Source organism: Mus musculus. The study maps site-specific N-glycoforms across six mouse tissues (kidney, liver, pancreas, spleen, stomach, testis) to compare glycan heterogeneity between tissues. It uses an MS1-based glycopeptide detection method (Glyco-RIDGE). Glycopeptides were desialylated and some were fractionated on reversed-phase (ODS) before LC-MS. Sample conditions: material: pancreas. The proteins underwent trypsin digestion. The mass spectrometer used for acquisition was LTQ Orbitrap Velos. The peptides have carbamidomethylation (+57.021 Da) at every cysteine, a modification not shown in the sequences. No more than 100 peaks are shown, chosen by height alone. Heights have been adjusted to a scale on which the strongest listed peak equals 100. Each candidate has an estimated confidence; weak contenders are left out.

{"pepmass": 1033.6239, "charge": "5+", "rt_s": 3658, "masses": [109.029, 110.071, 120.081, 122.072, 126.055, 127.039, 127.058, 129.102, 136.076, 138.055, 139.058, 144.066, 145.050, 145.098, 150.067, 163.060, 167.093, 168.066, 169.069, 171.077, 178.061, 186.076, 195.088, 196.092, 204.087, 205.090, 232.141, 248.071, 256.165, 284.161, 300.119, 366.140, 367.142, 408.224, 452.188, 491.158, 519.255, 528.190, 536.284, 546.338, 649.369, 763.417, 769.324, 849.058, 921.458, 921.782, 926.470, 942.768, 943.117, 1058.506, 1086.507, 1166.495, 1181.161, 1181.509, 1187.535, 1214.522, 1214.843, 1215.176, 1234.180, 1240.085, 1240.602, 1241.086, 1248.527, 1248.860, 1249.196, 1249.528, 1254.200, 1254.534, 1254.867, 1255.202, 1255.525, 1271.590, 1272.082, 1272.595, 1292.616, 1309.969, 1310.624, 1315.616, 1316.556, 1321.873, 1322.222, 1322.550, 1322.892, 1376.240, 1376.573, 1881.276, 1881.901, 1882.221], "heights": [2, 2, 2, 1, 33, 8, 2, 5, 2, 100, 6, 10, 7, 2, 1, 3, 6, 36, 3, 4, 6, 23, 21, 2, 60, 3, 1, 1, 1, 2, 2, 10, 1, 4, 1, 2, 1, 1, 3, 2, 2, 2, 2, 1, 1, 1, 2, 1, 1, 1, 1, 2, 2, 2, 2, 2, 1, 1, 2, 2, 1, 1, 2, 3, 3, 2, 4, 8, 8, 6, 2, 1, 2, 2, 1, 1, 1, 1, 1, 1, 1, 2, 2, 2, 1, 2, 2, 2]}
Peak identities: none made
Call: none found